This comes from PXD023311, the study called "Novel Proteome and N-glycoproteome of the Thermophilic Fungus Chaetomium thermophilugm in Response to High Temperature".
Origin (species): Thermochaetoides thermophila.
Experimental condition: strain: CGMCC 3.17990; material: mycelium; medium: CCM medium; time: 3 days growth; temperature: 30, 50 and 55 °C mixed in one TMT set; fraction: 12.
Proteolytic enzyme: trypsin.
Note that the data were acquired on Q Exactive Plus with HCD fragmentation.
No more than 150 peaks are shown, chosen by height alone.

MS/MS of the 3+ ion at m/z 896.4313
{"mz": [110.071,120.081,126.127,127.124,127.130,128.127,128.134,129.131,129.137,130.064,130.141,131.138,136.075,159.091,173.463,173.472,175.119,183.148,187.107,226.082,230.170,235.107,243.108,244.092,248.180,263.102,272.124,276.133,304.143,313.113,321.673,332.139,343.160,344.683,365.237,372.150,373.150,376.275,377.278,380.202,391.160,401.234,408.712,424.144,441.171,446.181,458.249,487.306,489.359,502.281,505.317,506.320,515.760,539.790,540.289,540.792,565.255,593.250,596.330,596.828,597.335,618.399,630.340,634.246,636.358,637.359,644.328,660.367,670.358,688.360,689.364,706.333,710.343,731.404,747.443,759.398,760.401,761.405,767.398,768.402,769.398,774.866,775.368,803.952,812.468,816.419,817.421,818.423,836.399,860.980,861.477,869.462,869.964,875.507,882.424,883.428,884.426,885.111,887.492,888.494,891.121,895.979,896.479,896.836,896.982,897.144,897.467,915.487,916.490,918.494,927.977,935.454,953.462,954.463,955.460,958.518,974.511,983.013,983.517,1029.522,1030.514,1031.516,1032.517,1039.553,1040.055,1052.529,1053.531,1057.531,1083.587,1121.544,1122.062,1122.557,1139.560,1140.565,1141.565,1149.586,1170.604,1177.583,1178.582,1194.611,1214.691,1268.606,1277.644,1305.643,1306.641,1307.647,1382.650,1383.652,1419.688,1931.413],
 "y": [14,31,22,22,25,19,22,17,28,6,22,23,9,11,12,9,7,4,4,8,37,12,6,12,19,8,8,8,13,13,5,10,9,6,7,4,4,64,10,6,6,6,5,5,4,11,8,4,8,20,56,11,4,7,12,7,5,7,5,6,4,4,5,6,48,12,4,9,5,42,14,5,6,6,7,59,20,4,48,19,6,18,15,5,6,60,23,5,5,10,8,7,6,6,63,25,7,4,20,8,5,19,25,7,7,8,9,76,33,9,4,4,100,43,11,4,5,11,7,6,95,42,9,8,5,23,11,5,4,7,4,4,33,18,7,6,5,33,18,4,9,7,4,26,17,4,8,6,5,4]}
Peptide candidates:
  [+229.1629]-GNTWAGVDFQNESVADMMEK[+229.1629] (0.99)
Molecular formula: C110[13C]8H181N27[15N]2O38S2
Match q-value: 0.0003
Neutral mass: 2686.272 Da
Residues the ladder does not order: G1-N2
Fragment annotation:
m/z 120.081: immonium F
m/z 126.127: reporter ion
m/z 127.124: reporter ion
m/z 127.130: reporter ion
m/z 128.127: reporter ion
m/z 128.134: reporter ion
m/z 129.131: reporter ion
m/z 129.137: reporter ion
m/z 130.141: reporter ion
m/z 131.138: reporter ion
m/z 159.091: immonium W
m/z 187.107: internal SV
m/z 226.082: internal NE-18
m/z 230.170: tag ion
m/z 235.107: internal DF-28
m/z 243.108: internal QN
m/z 244.092: internal NE
m/z 263.102: internal DF
m/z 272.124: internal GVD
m/z 276.133: internal FQ
m/z 343.160: internal AGVD
m/z 372.150: internal QNE
m/z 376.275: y1
m/z 377.278: y1 M+1
m/z 391.160: internal DFQ
m/z 401.234: b2
m/z 487.306: y2-18
m/z 502.281: b3
m/z 505.317: y2
m/z 506.320: y2 M+1
m/z 636.358: y3
m/z 637.359: y3 M+1
m/z 660.367: a4
m/z 688.360: b4
m/z 689.364: b4 M+1
m/z 731.404: a5
m/z 759.398: b5
m/z 760.401: b5 M+1
m/z 761.405: b5 M+2
m/z 767.398: y4
m/z 768.402: y4 M+1
m/z 816.419: b6
m/z 817.421: b6 M+1
m/z 818.423: b6 M+2
m/z 882.424: y5
m/z 883.428: y5 M+1
m/z 884.426: y5 M+2
m/z 887.492: a7
m/z 888.494: a7 M+1
m/z 915.487: b7
m/z 916.490: b7 M+1
m/z 935.454: y6-18
m/z 953.462: y6
m/z 954.463: y6 M+1
m/z 955.460: y6 M+2
m/z 1030.514: b8
m/z 1031.516: b8 M+1
m/z 1032.517: b8 M+2
m/z 1052.529: y7
m/z 1053.531: y7 M+1
m/z 1121.544: y8-18
m/z 1122.557: y8-18 M+1
m/z 1139.560: y8
m/z 1140.565: y8 M+1
m/z 1141.565: y8 M+2
m/z 1149.586: a9
m/z 1177.583: b9
m/z 1178.582: b9 M+1
m/z 1268.606: y9
m/z 1277.644: a10
m/z 1305.643: b10
m/z 1306.641: b10 M+1
m/z 1307.647: b10 M+2
m/z 1382.650: y10
m/z 1383.652: y10 M+1
m/z 1419.688: b11